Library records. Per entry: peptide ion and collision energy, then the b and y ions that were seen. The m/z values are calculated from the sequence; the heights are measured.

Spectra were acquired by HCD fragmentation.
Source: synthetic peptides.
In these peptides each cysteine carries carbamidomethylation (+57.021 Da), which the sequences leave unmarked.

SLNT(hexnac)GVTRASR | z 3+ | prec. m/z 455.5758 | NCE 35
175.119 <100> "y1" / 201.123 <95> "b2" / 262.151 <10> "y2" / 295.672 <3> "y5^2" /
315.166 <25> "b3" / 333.188 <36> "y3" / 345.206 <3> "y6^2" / 373.717 <25> "y7^2" /
582.802 <9> "y9^2" / 590.337 <22> "y5" / 689.405 <4> "y6" / 746.427 <19> "y7"

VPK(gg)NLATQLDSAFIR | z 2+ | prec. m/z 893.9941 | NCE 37
175.119 <33> "y1" / 197.128 <8> "b2" / 288.203 <7> "y2" / 411.229 <1> "y7^2" /
435.271 <10> "y3" / 439.266 <54> "b3" / 506.309 <7> "y4" / 553.309 <11> "b4" /
593.341 <100> "y5" / 666.393 <7> "b5" / 708.367 <20> "y6" / 737.430 <4> "b6" /
795.934 <2> "y13^2" / 821.452 <26> "y7" / 844.460 <14> "y14^2" / 949.510 <27> "y8" /
1050.558 <72> "y9" / 1121.595 <90> "y10" / 1234.679 <41> "y11" / 1348.722 <65> "y12" /
1590.860 <15> "y13"

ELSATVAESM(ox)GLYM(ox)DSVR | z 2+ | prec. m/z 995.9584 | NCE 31
175.119 <32> "y1" / 243.134 <33> "b2" / 274.187 <12> "y2" / 330.166 <25> "b3" /
361.219 <69> "y3" / 401.203 <20> "b4" / 476.246 <31> "y4" / 502.251 <25> "b5" /
595.763 <4> "y10^2" / 601.319 <13> "b6" / 623.282 <35> "y5" / 672.356 <7> "b7" /
695.802 <7> "y12^2" / 745.337 <3> "y13^2" / 786.345 <59> "y6" / 801.399 <4> "b8" /
899.429 <16> "y7" / 956.451 <81> "y8" / 1035.466 <4> "b10" / 1103.486 <35> "y9" /
1190.518 <68> "y10" / 1319.561 <56> "y11" / 1390.598 <100> "y12" / 1489.666 <29> "y13" /
1590.714 <16> "y14" / 1748.783 <4> "y16"

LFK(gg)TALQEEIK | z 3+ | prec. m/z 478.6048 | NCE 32
147.113 <46> "y1" / 252.152 <2> "b3^2" / 260.197 <56> "y2" / 261.160 <22> "b2" /
323.674 <3> "y5^2" / 338.195 <3> "b5^2" / 380.216 <5> "y6^2" / 389.239 <24> "y3" /
394.737 <3> "b6^2" / 503.298 <17> "b3" / 518.282 <69> "y4" / 587.327 <18> "y9^2" /
604.345 <11> "b4" / 646.341 <100> "y5" / 660.862 <8> "y10^2" / 675.382 <54> "b5" /
759.425 <55> "y6" / 788.466 <12> "b6" / 830.462 <33> "y7" / 931.509 <51> "y8"

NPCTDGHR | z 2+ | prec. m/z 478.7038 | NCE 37
175.119 <52> "y1" / 212.103 <5> "b2" / 312.178 <11> "y2" / 369.199 <100> "y3" /
373.156 <8> "y6^2" / 421.682 <39> "y7^2" / 484.226 <33> "y4" / 585.274 <94> "y5" /
745.305 <75> "y6" / 842.357 <7> "y7"

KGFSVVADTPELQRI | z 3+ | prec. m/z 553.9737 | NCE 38
132.102 <2> "y1" / 186.124 <2> "b2" / 288.203 <11> "y2" / 309.684 <1> "b6^2" /
333.192 <8> "b3" / 378.224 <52> "y6^2" / 416.262 <45> "y3" / 420.224 <7> "b4" /
428.748 <2> "y7^2" / 453.240 <1> "b9^2" / 519.293 <49> "b5" / 529.346 <73> "y4" /
618.361 <35> "b6" / 658.388 <68> "y5" / 689.398 <14> "b7" / 755.441 <100> "y6" /
804.425 <39> "b8" / 856.489 <8> "y7" / 905.473 <6> "b9" / 971.516 <5> "y8" /
1042.553 <3> "y9"

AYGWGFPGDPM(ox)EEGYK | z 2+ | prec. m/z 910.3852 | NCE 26
147.113 <2> "y1" / 235.108 <4> "b2" / 292.129 <6> "b3" / 367.198 <4> "y3" /
478.208 <5> "b4" / 535.230 <10> "b5" / 569.740 <12> "y10^2" / 625.283 <1> "y5" /
643.274 <5> "y11^2" / 682.298 <24> "b6" / 764.824 <4> "y13^2" / 779.351 <1> "b7" /
793.335 <3> "y14^2" / 869.371 <30> "y7" / 951.400 <2> "b9" / 984.398 <2> "y8" /
1041.419 <5> "y9" / 1138.472 <100> "y10" / 1285.541 <8> "y11" / 1342.562 <18> "y12"

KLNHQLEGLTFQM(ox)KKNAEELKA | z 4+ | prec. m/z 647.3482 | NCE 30
218.150 <47> "y2" / 242.186 <20> "b2" / 311.177 <60> "b5^2" / 331.234 <33> "y3" /
367.719 <47> "b6^2" / 432.240 <87> "b7^2" / 460.751 <33> "b8^2" / 493.288 <40> "b4" /
517.293 <53> "b9^2" / 518.605 <13> "y13^3" / 567.817 <33> "b10^2" / 575.306 <13> "y15^3" /
589.319 <20> "y5" / 621.347 <53> "b5" / 641.351 <27> "b11^2" / 705.380 <13> "b12^2" /
726.879 <33> "y12^2" / 734.431 <13> "b6" / 752.720 <33> "b19^3" / 774.399 <20> "y7" /
777.403 <93> "y13^2" / 782.402 <27> "y20^3" / 790.414 <40> "b20^3" / 833.945 <20> "y14^2" /
862.456 <100> "y15^2" / 863.473 <53> "b7" / 920.495 <20> "b8" / 926.977 <53> "y16^2" /
983.519 <13> "y17^2" / 1033.579 <13> "b9"

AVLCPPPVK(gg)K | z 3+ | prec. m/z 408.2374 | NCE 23
147.113 <4> "y1" / 171.113 <28> "b2" / 284.197 <8> "b3" / 293.190 <2> "y4^2" /
341.716 <14> "y5^2" / 389.251 <7> "y2" / 390.242 <100> "y6^2" / 444.228 <17> "b4" /
470.258 <22> "y7^2" / 488.319 <10> "y3" / 526.800 <4> "y8^2" / 541.280 <11> "b5" /
585.372 <42> "y4" / 638.333 <3> "b6" / 682.425 <21> "y5" / 779.477 <72> "y6"

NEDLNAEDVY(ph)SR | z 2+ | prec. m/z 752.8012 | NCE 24
175.119 <3> "y1" / 244.093 <54> "b2" / 262.151 <12> "y2" / 359.120 <50> "b3" /
472.204 <29> "b4" / 505.181 <40> "y3" / 586.247 <18> "b5" / 604.249 <19> "y4" /
657.284 <19> "b6" / 695.780 <4> "y11^2" / 719.276 <56> "y5" / 786.326 <3> "b7" /
848.319 <55> "y6" / 901.353 <3> "b8" / 919.356 <70> "y7" / 1000.422 <3> "b9" /
1033.399 <100> "y8" / 1146.483 <29> "y9" / 1261.510 <50> "y10"

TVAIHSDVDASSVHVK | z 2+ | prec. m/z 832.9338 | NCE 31
201.123 <55> "b2" / 246.181 <15> "y2" / 272.160 <93> "b3" / 383.240 <40> "y3" /
385.245 <17> "b4" / 522.303 <18> "b5" / 640.815 <100> "y12^2" / 697.357 <22> "y13^2" /
710.347 <47> "b14^2" / 727.410 <18> "y7" / 732.876 <47> "y14^2" / 842.437 <25> "y8" /
941.505 <20> "y9" / 1056.532 <33> "y10" / 1143.564 <94> "y11" / 1280.623 <90> "y12" /
1282.627 <17> "b13"